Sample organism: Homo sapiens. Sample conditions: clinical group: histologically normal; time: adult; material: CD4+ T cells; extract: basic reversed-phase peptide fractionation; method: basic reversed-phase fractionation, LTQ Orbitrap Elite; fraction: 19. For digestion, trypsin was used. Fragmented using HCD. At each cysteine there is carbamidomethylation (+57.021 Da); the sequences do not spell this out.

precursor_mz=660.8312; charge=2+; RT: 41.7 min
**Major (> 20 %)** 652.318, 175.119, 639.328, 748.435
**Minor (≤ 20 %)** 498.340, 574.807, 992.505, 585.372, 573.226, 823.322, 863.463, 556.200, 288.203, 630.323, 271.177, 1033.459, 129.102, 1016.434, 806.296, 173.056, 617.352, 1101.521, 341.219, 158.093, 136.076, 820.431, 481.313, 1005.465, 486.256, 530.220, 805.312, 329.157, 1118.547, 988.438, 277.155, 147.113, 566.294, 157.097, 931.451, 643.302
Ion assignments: y1+ +R = 175.119; y2+ +I = 288.203; y4+ +PL = 498.340; y5+ +S = 585.372; y6+ +Y = 748.435; y7+ +D = 863.463; y8+ +E = 992.505; y9++ +R = 574.807; b1+ +[+43.0058]-E = 173.056; b2+ +R = 329.157; b4+ +ED = 573.226; b6+ +YS = 823.322; b8+ +PL = 1033.459; y1-NH3+ = 158.093; y2-NH3+ = 271.177; y4-NH3+ = 481.313; y9-NH3++ = 566.294; b4-NH3+ = 556.200; b6-H2O+ = 805.312; b6-NH3+ = 806.296; b8-NH3+ = 1016.434; a8+ = 1005.465; prec-NH3++ = 652.318; imm. Y = 136.076
Call: [+43.0058]-EREDYSPLIR
Estimated probability: 99%
Modifications: carbamylation on the N-terminus
Elemental formula: C56H89N17O20
Error: +0.7 ppm
Share of listed intensity explained: 75%
Bonds covered: 8 of 9
Neutral mass: 1319.648 Da